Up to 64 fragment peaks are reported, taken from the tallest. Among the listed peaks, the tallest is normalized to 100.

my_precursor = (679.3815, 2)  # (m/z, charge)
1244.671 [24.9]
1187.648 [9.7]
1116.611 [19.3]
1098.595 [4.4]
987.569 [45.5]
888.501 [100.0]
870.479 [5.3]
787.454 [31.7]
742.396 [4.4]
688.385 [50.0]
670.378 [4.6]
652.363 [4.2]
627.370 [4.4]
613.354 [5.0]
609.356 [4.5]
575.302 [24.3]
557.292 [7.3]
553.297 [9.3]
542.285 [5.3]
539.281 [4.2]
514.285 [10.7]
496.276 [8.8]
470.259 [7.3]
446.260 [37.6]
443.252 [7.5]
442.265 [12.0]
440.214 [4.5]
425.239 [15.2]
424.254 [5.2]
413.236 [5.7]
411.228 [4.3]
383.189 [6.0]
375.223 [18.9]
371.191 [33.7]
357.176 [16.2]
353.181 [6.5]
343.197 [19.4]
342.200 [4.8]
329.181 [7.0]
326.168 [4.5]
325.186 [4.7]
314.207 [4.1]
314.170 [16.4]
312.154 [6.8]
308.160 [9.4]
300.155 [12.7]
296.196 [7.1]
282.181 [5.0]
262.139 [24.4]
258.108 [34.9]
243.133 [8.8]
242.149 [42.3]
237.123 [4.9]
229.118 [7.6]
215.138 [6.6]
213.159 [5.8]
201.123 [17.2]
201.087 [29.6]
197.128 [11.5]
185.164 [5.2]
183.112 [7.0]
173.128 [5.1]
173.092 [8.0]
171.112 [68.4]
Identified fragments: 262.14: y2, 375.22: y3, 446.26: y4, 575.30: y5, 688.39: y6, 787.45: y7, 888.50: y8, 987.57: y9, 1116.61: y10, 1187.65: y11, 1244.67: y12, 171.11: b2, 242.15: b3, 371.19: b4, 470.26: b5, 670.38: b7, 557.29: y5-H2O, 1098.60: y10-H2O, 353.18: b4-H2O, 553.30: b6-H2O, 652.36: b7-H2O, 343.20: a4, 442.27: a5, 173.09: internal AE-CO, 173.13: internal VT-CO, 183.11: internal VT-H2O, 185.16: internal VL-CO, 201.09: internal AE, 201.12: internal VT, 213.16: internal VL, 215.14: internal LE-CO, 229.12: internal EV, 243.13: internal LE, 258.11: internal GAE, 296.20: internal TVL-H2O, 300.16: internal AEV, 314.17: internal LEA, 314.21: internal TVL, 342.20: internal VLE, 357.18: internal GAEV, 413.24: internal VLEA, 443.25: internal TVLE
Candidates, best first:
* LGAEVTVLEALDK, high
Theoretical neutral mass: 1356.7500 Da
Error: -1.2 ppm
Share of listed intensity explained: 85%
Bonds covered: 11 of 12
From protein: Dihydrolipoyl dehydrogenase (lpdG, Q9I3D1)
Location: 203-215
Neutral mass: 1356.748 Da
Order taken from the database: D12-K13

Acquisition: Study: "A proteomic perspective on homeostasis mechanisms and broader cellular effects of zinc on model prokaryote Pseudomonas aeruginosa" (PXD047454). Sample organism: Pseudomonas aeruginosa PAO1. Proteins were subjected to digestion with trypsin. Data acquired on Q Exactive.